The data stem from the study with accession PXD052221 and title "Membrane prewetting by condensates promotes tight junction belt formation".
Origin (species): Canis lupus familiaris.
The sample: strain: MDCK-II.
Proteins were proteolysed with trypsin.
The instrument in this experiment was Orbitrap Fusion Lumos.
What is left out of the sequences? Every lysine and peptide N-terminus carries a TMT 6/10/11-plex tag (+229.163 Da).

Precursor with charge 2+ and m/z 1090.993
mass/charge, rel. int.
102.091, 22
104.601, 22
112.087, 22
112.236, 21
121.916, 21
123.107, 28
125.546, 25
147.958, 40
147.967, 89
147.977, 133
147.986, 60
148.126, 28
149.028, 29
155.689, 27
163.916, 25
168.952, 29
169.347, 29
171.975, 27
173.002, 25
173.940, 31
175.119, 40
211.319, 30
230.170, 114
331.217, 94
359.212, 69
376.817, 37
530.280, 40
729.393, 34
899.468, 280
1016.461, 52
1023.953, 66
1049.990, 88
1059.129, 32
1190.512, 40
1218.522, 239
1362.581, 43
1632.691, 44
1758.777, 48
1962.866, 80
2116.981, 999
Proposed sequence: EGGGSGGGGGGGSDGSAAQGLM(+15.99)GR
Certainty: 0.90
Modified residues: oxidation on M22
Molecular formula: C80[13C]4H138N29[15N]O36S
Share of listed intensity explained: 34%
Order taken from the database: S5-G12, S13-D14, G15-S16, A17-Q19, G20-G23
Assigned peaks: 112.087 = R-NH3 immonium | 175.119 = y1+ | 230.170 = whole tag | 331.217 = a1+ | 359.212 = b1+ | 530.280 = b4+ | 899.468 = y10-CH4SO+ | 1016.461 = b12+ | 1218.522 = b14+ | 1362.581 = b16+ | 1632.691 = b19+ | 1758.777 = y23-CH4SO+